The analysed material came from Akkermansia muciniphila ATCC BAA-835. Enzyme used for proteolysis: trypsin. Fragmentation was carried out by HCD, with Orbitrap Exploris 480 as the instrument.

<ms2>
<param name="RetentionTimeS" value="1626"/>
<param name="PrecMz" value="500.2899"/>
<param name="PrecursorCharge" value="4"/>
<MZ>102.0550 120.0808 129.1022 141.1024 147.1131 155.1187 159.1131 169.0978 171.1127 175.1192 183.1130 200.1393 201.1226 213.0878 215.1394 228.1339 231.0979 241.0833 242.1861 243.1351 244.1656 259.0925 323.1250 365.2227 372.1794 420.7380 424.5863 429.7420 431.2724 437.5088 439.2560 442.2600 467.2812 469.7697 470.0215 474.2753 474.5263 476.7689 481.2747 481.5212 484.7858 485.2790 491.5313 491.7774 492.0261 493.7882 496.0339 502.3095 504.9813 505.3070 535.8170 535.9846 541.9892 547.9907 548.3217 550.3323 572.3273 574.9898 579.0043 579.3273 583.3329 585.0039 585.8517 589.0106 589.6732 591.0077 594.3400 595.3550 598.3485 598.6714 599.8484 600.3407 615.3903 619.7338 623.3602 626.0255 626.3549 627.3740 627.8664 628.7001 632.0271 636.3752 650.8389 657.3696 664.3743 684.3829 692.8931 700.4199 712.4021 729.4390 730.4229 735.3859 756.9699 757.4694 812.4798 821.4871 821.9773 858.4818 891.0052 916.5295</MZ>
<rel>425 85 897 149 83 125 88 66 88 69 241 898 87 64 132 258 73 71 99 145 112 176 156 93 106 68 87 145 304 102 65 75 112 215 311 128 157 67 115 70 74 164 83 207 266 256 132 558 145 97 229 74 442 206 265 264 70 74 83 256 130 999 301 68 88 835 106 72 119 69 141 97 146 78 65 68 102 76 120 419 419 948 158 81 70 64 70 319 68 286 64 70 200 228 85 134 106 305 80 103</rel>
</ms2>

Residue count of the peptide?
It has 17 residues.

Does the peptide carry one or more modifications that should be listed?
Negative.

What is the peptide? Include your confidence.
NLEELKTALKENLAQRK (high)

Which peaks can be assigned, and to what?
147.1131 → y1
431.2724 → y3
502.3095 → y4
615.3903 → y5
729.4390 → y6
365.2227 → y6 2+
858.4818 → y7
429.7420 → y7 2+
493.7882 → y8 2+
550.3323 → y9 2+
585.8517 → y10 2+
636.3752 → y11 2+
424.5863 → y11 3+
700.4199 → y12 2+
467.2812 → y12 3+
756.9699 → y13 2+
504.9813 → y13 3+
821.4871 → y14 2+
547.9907 → y14 3+
591.0077 → y15 3+
628.7001 → y16 3+
228.1339 → b2
129.1022 → y1-H2O
485.2790 → y4-NH3
712.4021 → y6-NH3
420.7380 → y7-H2O 2+
484.7858 → y8-H2O 2+
627.3740 → y11-H2O 2+
627.8664 → y11-NH3 2+
812.4798 → y14-H2O 2+
626.3549 → b11-H2O 2+
200.1393 → a2
496.0339 → precursor-NH3 4+
215.1394 → LE-CO internal
231.0979 → EE-CO internal
241.0833 → EE-H2O internal
242.1861 → LK internal
243.1351 → LE internal
259.0925 → EE internal
372.1794 → LEE internal
102.0550 → imm. E
548.3217 → y14 3+ isotope
757.4694 → y13 2+ isotope